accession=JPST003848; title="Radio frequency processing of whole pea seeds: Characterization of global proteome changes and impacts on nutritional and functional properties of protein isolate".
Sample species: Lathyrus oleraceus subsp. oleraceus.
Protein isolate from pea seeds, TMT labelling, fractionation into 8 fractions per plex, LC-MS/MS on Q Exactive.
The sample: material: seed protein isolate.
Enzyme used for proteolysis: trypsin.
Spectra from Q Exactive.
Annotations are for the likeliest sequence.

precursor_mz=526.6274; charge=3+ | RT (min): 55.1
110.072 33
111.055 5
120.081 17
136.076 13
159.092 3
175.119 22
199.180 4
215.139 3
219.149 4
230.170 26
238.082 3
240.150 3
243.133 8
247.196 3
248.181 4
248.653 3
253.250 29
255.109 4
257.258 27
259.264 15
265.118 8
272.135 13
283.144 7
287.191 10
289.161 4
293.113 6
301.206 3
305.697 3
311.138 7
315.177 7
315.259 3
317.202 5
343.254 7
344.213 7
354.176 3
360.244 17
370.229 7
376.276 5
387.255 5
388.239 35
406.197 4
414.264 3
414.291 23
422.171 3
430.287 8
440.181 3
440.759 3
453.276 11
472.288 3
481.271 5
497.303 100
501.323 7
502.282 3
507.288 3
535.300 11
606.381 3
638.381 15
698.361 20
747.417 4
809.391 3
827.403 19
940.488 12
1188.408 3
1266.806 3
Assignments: 175.119 (y1), 289.161 (y2), 535.300 (y4), 698.361 (y5), 827.403 (y6), 940.488 (y7), 287.191 (b1), 388.239 (b2), 638.381 (b4), 440.759 (b6++), 272.135 (y2-NH3), 809.391 (y6-H2O), 370.229 (b2-H2O), 507.288 (b3-H2O), 360.244 (a2), 497.303 (a3), 215.139 (internal LE-CO), 243.133 (internal LE), 265.118 (internal EY-CO), 283.144 (internal YF-CO), 293.113 (internal EY), 311.138 (internal YF), 406.197 (internal LEY), 422.171 (internal EYF-H2O), 440.181 (internal EYF), 110.072 (H immonium), 120.081 (F immonium), 136.076 (Y immonium), 230.170 (tag ion)
Call: [+229.1629]-GTHLLEYFVNR [firm, 99%]
Mods: a TMT 6/10/11-plex tag on the N-terminus
Elemental formula: C70[13C]4H113N18[15N]O19
Calculated mass: 1576.8565 Da
Precursor mass error: +2.5 ppm
Share of listed intensity explained: 65%
Bonds covered: 8 of 10
Species: Pisum sativum